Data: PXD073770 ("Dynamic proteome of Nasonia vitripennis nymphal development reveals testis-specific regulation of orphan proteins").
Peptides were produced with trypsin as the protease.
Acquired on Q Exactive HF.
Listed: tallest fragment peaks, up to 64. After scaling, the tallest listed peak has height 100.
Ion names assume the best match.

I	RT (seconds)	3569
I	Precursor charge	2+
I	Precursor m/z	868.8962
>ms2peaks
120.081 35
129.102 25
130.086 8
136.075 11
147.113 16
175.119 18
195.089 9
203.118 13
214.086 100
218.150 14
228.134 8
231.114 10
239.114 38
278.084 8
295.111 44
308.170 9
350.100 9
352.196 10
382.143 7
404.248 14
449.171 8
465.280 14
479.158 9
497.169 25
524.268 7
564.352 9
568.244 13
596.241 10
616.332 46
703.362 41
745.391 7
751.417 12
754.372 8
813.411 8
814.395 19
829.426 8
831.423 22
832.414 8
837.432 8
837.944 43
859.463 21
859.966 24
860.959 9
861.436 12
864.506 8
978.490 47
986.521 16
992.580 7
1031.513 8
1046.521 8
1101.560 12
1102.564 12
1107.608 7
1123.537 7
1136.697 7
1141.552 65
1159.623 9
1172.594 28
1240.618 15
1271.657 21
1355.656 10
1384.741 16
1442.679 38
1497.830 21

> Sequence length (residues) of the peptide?
The peptide is 15 residues long.

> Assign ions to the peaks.
ion	m/z
y1 +K	147.11
y2 +A	218.15
y4 +SV	404.25
y6 +PD	616.33
y7 +S	703.36
y8 +Q	831.42
y9 +F	978.49
y10 +Y	1141.55
y11 +V	1240.62
y12 +D	1355.66
y13 +S	1442.68
b2 +FM(+15.99)	295.11
b3 +S	382.14
b4 +D	497.17
b5 +V	596.24
y1-H2O	129.10
y1-NH3	130.09
y8-H2O	813.41
y8-NH3	814.40
y10-H2O	1123.54
b2-CH4SO	231.11
b4-H2O	479.16
a5	568.24
int M(+15.99)SD	350.10
int M(+15.99)SDV	449.17
imm F	120.08
imm Y	136.08

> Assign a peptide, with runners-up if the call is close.
FM(+15.99)SDVYFQSPDSVAK - almost certain, 99%